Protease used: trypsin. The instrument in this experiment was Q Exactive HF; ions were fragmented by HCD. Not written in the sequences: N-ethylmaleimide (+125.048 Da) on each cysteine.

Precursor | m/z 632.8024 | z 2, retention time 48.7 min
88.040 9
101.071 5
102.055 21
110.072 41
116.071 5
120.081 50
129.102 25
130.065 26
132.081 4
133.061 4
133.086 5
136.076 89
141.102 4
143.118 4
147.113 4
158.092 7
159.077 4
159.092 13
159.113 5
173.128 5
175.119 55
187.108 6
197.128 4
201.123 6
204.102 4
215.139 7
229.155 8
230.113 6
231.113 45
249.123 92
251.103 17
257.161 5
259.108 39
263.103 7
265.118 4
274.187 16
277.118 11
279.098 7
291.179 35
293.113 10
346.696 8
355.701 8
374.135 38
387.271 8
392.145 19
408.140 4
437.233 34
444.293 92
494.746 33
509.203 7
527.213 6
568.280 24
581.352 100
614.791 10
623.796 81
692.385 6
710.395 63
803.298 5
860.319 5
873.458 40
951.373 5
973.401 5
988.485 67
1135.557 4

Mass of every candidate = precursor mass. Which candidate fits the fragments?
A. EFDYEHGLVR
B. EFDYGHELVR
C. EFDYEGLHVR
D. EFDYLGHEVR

Candidate A: EFDYEHGLVR.

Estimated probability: 99%
Assignments: 175.119: y_1, 274.187: y_2, 387.271: y_3, 444.293: y_4, 581.352: y_5, 291.179: y_5++, 710.395: y_6, 355.701: y_6++, 873.458: y_7, 437.233: y_7++, 988.485: y_8, 494.746: y_8++, 1135.557: y_9, 568.280: y_9++, 277.118: b_2, 392.145: b_3, 158.092: y_1-NH3, 257.161: y_2-NH3, 692.385: y_6-H2O, 346.696: y_6-H2O++, 259.108: b_2-H2O, 374.135: b_3-H2O, 803.298: b_6-H2O, 860.319: b_7-H2O, 973.401: b_8-H2O, 102.055: a_1, 249.123: a_2, 623.796: precursor-H2O++, 251.103: int. DY-CO, 263.103: int. FD, 265.118: int. YE-CO, 279.098: int. DY, 293.113: int. YE, 408.140: int. DYE, 88.040: immonium D, 110.072: immonium H, 120.081: immonium F, 136.076: immonium Y